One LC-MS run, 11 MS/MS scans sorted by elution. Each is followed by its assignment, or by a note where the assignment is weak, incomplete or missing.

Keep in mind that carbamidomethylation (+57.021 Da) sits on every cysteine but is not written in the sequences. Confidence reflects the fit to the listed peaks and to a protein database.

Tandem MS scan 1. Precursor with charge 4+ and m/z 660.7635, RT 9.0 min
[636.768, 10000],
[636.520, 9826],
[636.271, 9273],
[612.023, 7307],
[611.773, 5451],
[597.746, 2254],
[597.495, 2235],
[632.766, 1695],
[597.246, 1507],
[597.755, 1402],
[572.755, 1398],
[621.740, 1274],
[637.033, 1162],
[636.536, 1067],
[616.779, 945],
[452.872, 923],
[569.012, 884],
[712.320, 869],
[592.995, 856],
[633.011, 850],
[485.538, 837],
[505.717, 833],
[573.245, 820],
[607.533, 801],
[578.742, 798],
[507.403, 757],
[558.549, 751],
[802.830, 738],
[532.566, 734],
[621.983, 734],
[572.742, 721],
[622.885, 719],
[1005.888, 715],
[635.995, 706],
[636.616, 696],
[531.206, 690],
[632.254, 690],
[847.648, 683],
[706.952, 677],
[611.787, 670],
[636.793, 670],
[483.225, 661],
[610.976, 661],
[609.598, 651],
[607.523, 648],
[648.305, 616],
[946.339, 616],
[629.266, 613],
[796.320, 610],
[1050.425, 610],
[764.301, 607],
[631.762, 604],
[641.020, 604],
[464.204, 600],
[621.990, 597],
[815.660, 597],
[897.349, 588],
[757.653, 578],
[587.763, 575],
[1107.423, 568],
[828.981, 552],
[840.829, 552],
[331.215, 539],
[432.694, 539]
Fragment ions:
  331.22 y2
  648.31 y5
  432.69 y7++
  621.74 y22++++
  847.65 y23+++
  636.00 y23++++
  946.34 b18++
  796.32 b16-H3PO4++
  897.35 b18-H3PO4++
  636.27 precursor-H3PO4++++
  621.99 y22++++ iso1
  636.52 precursor-H3PO4++++ iso1
  636.77 precursor-H3PO4++++ iso2
Ranking:
* VGPGNHGT(ph)EGS(ph)GGERHSDTDSDRR (confidence 45%)
* VGPGNHGTEGS(ph)GGERHS(ph)DTDSDRR (confidence 20%)
* VGPGNHGT(ph)EGSGGERHS(ph)DTDSDRR (confidence 20%)
Localization is not certain.
Taxon: Homo sapiens; Precursor neutral mass: 2639.025 Da

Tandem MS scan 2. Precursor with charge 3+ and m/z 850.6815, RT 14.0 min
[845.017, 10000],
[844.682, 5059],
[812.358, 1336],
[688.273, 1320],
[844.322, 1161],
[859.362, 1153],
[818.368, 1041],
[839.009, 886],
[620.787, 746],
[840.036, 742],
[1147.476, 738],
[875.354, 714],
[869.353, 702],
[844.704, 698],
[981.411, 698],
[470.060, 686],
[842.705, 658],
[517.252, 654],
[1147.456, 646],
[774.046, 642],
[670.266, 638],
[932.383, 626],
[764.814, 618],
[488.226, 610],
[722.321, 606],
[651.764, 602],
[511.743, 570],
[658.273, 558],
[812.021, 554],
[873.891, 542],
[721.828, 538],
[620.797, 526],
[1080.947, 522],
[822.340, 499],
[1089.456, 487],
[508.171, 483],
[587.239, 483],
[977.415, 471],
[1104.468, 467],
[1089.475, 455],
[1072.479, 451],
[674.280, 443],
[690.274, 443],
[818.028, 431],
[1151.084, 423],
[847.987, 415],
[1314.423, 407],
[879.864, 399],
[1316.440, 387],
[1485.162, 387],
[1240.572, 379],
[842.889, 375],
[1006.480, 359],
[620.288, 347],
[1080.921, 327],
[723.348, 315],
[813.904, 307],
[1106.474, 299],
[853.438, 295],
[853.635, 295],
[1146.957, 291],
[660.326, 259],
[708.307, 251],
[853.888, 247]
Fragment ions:
  620.29 y5
  1006.48 y8
  651.76 y10++
  981.41 y16++
  1089.46 y18++
  1146.96 y19++
  688.27 b6
  1080.92 b18++
  879.86 y14-NH3++
  1080.95 y18-NH3++
  670.27 b6-H2O
  818.03 precursor-H3PO4+++
  844.68 precursor-H2O+++
  845.02 precursor-NH3+++
  818.37 precursor-H3PO4+++ iso1
  1147.46 y19++ iso1
Ranking:
* EQDSEVSEDTKS(ph)EEKETEENK (confidence 70%)
* EQDSEVSEDT(ph)KSEEKETEENK (confidence 10%)
* EQDSEVS(ph)EDTKSEEKETEENK (confidence 5%)
Localization is not certain.
Taxon: Homo sapiens; Precursor neutral mass: 2549.023 Da

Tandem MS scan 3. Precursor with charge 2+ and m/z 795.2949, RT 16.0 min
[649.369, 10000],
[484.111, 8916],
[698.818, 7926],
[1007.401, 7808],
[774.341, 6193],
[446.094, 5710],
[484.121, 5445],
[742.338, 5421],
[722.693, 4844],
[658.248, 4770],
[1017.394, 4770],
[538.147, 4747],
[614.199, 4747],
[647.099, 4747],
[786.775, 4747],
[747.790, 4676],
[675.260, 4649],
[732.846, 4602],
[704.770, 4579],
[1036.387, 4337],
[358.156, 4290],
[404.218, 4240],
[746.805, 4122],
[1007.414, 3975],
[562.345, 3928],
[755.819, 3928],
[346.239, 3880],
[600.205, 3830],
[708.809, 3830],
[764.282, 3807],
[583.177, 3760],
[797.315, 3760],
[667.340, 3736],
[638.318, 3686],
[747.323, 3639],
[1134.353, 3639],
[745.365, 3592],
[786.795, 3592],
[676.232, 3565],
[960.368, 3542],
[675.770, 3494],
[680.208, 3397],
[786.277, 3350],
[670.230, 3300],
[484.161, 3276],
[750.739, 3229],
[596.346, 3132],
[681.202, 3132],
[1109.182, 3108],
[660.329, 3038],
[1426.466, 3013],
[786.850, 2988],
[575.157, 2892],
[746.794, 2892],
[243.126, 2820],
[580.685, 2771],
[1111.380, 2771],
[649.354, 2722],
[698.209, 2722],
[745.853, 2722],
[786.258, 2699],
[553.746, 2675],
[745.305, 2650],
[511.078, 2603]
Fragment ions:
  346.24 y3
  649.35 y6
  1007.41 y8
  553.75 y9++
  675.26 y10++
  484.11 b3
  583.18 b4
  698.21 b5
  680.21 b5-H2O
  1426.47 b11-NH3
  786.28 precursor-H2O++
  786.78 precursor-NH3++
Ranking:
* (pyro)-QEY(ph)VDY(ph)SESAKK (confidence 99%)
Elemental formula: C63H94N14O30P2; Calculated monoisotopic mass: 1588.5736 Da; Taxon: Homo sapiens; Precursor neutral mass: 1588.575 Da; Order not fixed by the main ion series: Q1-E2, S7-S9, A10-K12

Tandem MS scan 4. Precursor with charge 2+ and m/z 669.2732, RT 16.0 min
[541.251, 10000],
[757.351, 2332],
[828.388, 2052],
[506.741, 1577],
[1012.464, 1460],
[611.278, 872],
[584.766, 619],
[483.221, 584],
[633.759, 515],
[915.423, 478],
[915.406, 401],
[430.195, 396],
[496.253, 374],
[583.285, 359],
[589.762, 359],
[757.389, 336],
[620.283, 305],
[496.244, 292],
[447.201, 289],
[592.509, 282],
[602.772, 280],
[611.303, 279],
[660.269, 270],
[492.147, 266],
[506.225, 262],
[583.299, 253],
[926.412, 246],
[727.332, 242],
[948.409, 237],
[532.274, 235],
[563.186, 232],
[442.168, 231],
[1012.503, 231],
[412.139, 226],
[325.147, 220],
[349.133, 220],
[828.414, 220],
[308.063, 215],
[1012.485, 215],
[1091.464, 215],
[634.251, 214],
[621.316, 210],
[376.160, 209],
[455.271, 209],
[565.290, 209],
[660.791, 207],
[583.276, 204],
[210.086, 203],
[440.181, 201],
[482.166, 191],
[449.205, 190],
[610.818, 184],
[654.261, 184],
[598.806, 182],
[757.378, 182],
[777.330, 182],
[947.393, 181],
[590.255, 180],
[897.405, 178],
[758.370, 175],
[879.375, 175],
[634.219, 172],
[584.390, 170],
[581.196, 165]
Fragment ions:
  496.25 y4
  583.29 y5
  757.35 y7
  828.39 y8
  915.42 y9
  1012.46 y10
  506.74 y10++
  633.76 y12++
  581.20 b6
  897.41 y9-H2O
  449.21 y9-H2O++
  541.25 y11-H3PO4++
  584.77 y12-H3PO4++
  308.06 b3-H2O
  492.15 b5-H2O
  483.22 b6-H3PO4
  563.19 b6-H2O
  620.28 precursor-H3PO4++
  660.27 precursor-H2O++
  430.20 internal PSASS
Ranking:
* ASS(ph)PSASSSSSFR (confidence 98%)
Elemental formula: C50H81N16O25P; Calculated monoisotopic mass: 1336.5296 Da; Taxon: Homo sapiens; Precursor neutral mass: 1336.532 Da; Order not fixed by the main ion series: S2-S3, S10-R13

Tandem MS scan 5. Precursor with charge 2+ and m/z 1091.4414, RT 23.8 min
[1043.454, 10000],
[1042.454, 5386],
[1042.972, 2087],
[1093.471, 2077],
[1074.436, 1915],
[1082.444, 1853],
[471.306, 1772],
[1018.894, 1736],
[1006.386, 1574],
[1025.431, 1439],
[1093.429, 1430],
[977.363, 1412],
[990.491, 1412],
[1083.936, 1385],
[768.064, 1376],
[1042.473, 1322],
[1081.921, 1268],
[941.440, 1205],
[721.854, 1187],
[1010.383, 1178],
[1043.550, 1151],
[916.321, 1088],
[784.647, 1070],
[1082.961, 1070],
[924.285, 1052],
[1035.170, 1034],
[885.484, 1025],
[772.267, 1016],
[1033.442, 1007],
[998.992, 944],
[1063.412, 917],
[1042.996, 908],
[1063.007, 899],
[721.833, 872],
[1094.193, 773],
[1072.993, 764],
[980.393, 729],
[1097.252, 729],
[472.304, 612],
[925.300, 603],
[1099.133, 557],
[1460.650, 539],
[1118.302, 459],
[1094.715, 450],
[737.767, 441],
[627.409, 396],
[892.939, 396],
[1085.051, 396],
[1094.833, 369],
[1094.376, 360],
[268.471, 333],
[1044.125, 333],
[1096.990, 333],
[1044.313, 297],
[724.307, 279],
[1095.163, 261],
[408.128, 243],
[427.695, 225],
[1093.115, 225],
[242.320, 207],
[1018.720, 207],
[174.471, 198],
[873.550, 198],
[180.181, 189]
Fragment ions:
  471.31 y4
  627.41 y5
  885.48 y7
  1006.39 y15++
  924.29 b7
  721.83 y12-H3PO4++
  1042.45 precursor-H3PO4++
  1082.44 precursor-H2O++
Ranking:
* GLLY(ph)DS(ph)DEEDEERPARK (confidence 90%)
Elemental formula: C84H134N24O40P2; Calculated monoisotopic mass: 2180.8664 Da; Taxon: Homo sapiens; Precursor neutral mass: 2180.868 Da; Order not fixed by the main ion series: G1-L2, L3-D7, E8-D10, P14-K17

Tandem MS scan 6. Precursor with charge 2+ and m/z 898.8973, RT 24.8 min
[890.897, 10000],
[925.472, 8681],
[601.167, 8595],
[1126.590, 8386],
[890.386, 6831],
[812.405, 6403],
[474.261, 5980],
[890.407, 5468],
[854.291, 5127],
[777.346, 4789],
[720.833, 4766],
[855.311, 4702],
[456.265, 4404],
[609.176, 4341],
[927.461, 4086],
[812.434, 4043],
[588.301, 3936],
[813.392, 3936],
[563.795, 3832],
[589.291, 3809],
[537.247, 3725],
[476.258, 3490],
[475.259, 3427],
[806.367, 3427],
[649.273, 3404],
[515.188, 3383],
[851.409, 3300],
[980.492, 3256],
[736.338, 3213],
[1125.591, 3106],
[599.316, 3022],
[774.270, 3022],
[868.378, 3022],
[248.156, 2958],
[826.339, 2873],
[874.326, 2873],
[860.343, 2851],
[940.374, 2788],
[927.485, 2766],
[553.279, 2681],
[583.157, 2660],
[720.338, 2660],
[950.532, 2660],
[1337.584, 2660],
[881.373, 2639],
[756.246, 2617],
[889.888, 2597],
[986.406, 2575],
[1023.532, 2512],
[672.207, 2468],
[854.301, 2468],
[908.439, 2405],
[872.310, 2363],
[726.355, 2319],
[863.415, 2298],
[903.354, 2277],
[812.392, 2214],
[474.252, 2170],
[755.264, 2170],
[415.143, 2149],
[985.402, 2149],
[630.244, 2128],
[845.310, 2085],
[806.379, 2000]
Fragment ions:
  474.26 y4
  588.30 y5
  985.40 y8
  812.39 b6
  456.27 y4-H2O
  889.89 precursor-H2O++
  890.39 precursor-NH3++
  986.41 y8 iso1
Ranking:
* EY(ph)LKVVS(ph)ETNDAIR (confidence 50%)
* EY(ph)LKVVSET(ph)NDAIR (confidence 10%)
Localization is not certain.
Precursor neutral mass: 1795.780 Da

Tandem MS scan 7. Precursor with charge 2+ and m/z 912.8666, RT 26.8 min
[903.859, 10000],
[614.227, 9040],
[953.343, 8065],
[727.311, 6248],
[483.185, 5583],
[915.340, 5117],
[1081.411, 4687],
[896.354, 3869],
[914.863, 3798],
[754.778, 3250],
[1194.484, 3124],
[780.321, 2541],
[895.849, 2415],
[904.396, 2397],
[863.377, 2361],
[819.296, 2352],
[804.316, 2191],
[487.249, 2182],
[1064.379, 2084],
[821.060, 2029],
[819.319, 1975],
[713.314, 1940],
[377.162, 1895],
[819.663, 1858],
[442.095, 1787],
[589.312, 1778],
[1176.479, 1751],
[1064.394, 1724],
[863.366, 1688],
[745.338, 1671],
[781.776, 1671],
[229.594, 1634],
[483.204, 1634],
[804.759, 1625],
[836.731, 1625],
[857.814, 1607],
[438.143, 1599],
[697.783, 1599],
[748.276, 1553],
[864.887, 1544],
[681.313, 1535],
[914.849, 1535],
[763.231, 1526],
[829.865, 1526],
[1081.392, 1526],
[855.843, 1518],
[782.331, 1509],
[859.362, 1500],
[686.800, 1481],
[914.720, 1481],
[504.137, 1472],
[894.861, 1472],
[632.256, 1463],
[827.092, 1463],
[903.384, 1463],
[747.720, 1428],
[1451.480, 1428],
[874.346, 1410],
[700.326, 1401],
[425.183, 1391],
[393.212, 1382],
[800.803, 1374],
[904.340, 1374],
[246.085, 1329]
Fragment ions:
  953.34 y8
  1081.41 y9
  1194.48 y10
  1064.38 y9-NH3
  1176.48 y10-H2O
  483.19 b5-NH3
  614.23 b6-NH3
  727.31 b7-NH3
  903.86 precursor-H2O++
  904.34 precursor-NH3++
Ranking:
* QGAENMIQMY(ph)SNGSSK (confidence 50%)
* QGAENMIQMYSNGSS(ph)K (confidence 5%)
Localization is not certain.
Precursor neutral mass: 1823.719 Da

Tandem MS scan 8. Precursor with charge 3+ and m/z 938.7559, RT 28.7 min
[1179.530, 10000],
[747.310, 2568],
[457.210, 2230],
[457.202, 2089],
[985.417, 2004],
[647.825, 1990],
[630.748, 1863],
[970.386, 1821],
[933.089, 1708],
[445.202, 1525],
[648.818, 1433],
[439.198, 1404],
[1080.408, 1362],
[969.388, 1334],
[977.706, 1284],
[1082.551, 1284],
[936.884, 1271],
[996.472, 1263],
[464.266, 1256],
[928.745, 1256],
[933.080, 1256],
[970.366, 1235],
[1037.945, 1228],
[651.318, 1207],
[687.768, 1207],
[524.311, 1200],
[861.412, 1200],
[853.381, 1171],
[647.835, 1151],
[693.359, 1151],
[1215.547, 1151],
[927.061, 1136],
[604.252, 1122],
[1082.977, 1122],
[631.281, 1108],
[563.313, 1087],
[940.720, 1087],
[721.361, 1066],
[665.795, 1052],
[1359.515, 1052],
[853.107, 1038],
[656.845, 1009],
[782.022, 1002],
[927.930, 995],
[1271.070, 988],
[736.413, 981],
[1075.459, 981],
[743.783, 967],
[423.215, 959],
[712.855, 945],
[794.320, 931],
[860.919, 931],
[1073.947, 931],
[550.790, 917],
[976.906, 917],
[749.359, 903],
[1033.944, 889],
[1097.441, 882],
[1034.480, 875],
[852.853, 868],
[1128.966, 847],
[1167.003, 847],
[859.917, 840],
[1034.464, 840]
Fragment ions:
  604.25 y4
  969.39 y7
  1097.44 y8
  630.75 y9++
  687.77 y10++
  852.85 y13++
  936.88 y15++
  985.42 y16++
  1033.94 y17++
  1179.53 y20++
  853.38 y22+++
  457.20 b4
  651.32 b6
  1080.41 y8-NH3
  976.91 y16-NH3++
  1073.95 y18-NH3++
  1271.07 y22-NH3++
  439.20 b4-H2O
  933.08 precursor-NH3+++
  445.20 internal TTQN
Ranking:
* QQEAPPPPPPATTQNYQDSYSY(ph)VR (confidence 75%)
* QQEAPPPPPPATTQNYQDSY(ph)SYVR (confidence 10%)
Localization is not certain.
Taxon: Homo sapiens; Precursor neutral mass: 2813.246 Da

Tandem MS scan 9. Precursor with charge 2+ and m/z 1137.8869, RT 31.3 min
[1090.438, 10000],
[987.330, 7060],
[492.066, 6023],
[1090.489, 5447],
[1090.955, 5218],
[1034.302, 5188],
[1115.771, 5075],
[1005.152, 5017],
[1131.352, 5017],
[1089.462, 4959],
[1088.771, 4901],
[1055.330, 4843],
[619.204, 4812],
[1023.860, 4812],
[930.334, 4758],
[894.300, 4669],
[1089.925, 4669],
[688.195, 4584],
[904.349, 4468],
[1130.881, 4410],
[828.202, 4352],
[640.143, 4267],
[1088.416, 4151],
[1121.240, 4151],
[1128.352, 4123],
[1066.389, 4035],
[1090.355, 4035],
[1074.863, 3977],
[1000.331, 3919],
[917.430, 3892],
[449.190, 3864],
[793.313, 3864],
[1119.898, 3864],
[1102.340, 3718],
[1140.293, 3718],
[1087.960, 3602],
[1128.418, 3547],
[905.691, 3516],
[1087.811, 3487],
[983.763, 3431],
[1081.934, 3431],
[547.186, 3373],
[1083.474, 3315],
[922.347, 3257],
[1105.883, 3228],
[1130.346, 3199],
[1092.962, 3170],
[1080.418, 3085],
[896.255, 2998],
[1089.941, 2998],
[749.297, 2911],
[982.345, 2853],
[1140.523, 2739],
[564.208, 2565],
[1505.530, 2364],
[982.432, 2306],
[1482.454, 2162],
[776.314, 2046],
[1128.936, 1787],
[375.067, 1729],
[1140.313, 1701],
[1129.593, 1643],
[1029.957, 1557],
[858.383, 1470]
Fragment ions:
  894.30 y6
  1482.45 y10
  987.33 y14++
  564.21 b4
  793.31 b6
  922.35 b7
  904.35 b7-H2O
  1105.88 precursor-CH4SO++
Ranking:
* WDFDTQEEYS(ph)EY(ph)M(ox)NNK (confidence 70%)
* WDFDTQEEY(ph)S(ph)EYM(ox)NNK (confidence 10%)
* WDFDTQEEY(ph)SEY(ph)M(ox)NNK (confidence 10%)
Localization is not certain.
Taxon: Homo sapiens; Precursor neutral mass: 2273.759 Da

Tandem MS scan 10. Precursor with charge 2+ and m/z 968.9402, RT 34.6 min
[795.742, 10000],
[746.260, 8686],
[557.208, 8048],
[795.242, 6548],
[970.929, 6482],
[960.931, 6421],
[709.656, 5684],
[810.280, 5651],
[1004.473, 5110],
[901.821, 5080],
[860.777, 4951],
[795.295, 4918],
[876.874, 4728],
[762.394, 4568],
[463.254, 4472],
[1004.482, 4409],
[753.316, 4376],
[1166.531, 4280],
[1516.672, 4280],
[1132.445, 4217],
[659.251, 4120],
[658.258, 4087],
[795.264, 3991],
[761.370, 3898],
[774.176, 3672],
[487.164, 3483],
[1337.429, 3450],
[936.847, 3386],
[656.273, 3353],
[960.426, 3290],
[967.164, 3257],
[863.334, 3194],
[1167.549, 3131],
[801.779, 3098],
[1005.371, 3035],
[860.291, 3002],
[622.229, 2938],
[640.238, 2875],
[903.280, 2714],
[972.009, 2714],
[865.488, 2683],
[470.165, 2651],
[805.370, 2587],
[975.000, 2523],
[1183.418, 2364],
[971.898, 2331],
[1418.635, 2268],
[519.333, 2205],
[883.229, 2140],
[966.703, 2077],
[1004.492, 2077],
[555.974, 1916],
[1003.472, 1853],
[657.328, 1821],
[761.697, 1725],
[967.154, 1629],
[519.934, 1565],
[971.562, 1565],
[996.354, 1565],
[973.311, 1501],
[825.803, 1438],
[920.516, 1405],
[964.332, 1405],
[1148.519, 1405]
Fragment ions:
  761.37 y6
  1003.47 y8
  1166.53 y9
  876.87 y13++
  557.21 b4
  658.26 b5
  1418.64 b11
  1148.52 y9-H2O
  640.24 b5-H2O
  753.32 b6-H2O
  960.43 precursor-NH3++
  960.93 precursor-NH3++ iso1
Ranking:
* ALEY(ph)TIYNQELNETR (confidence 99%)
Elemental formula: C81H126N21O32P; Calculated monoisotopic mass: 1935.8615 Da; Taxon: Homo sapiens; Precursor neutral mass: 1935.866 Da; Order not fixed by the main ion series: A1-L2, E3-Y4, N8-Q9, E10-L11, N12-R15

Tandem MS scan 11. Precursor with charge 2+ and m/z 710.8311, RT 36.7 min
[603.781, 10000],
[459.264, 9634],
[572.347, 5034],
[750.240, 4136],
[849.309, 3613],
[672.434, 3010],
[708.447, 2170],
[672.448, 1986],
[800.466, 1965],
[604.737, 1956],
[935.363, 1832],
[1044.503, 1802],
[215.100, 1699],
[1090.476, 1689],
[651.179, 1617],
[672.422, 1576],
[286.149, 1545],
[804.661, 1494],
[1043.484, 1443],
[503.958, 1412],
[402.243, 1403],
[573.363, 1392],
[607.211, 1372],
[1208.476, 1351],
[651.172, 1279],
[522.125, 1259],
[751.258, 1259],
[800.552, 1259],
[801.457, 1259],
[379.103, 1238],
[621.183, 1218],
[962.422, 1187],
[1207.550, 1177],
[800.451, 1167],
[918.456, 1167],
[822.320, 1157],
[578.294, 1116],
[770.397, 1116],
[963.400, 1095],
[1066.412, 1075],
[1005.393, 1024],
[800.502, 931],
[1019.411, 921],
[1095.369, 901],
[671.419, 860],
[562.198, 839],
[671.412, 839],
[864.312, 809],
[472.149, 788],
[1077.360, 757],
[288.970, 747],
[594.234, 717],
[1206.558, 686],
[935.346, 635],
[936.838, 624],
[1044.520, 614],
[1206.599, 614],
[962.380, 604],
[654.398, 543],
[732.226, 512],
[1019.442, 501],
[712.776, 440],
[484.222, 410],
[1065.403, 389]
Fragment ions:
  402.24 y3
  459.26 y4
  572.35 y5
  671.42 y6
  800.47 y7
  1043.48 y8
  1206.56 y9
  603.78 y9++
  215.10 b2
  750.24 b5
  849.31 b6
  962.38 b7
  1019.41 b8
  286.15 y2-NH3
  654.40 y6-NH3
  732.23 b5-H2O
  472.15 internal Y(ph)EV
  522.13 internal DYY(ph)
  651.17 internal DYY(ph)E
Ranking:
* VDYY(ph)EVLGVQR (confidence 99%)
Elemental formula: C61H94N15O22P; Calculated monoisotopic mass: 1419.6435 Da; Taxon: Homo sapiens; Precursor neutral mass: 1419.648 Da; Order not fixed by the main ion series: V1-D2, V9-R11

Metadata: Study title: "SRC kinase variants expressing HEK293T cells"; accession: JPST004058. The specimen is from Homo sapiens. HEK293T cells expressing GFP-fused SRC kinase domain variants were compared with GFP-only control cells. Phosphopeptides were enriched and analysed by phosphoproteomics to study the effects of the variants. Cleavage enzyme: trypsin.